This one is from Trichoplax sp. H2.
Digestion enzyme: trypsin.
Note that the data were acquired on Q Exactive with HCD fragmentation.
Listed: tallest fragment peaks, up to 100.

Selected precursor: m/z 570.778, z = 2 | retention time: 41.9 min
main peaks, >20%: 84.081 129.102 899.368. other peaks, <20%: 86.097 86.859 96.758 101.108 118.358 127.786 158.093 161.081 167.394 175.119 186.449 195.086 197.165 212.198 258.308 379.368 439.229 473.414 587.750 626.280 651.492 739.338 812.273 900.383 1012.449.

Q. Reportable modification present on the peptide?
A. Yes: carbamidomethylation on C3.

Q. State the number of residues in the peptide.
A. Length: 9 residues.

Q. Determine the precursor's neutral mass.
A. Neutral mass: 1139.541 Da; formula: (m/z − 1.00728) × 2.

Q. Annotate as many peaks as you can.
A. 175.119 y1 +R, 439.229 y3 +YT, 739.338 y6 +NAD, 899.368 y7 +C[+57.0215], 1012.449 y8 +L, 158.093 y1-NH3, 101.108 a1, 84.081 K-NH3 immonium, 86.097 L/I immonium

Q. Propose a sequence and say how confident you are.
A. KLC[+57.0215]NADYTR, very strong

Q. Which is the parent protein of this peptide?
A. C2 domain-containing protein (TRIADDRAFT_33811, B3SD98, Trichoplax adhaerens), residues 207 to 215 (other genes whose proteins hold it: 1).

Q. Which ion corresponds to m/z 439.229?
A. At m/z 439.229: y3, corresponding to the last 3 residues (YTR), charge 1+.

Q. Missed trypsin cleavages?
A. 1 (after K1).

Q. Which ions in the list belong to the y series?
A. y1, y3, y6, y7 and y8.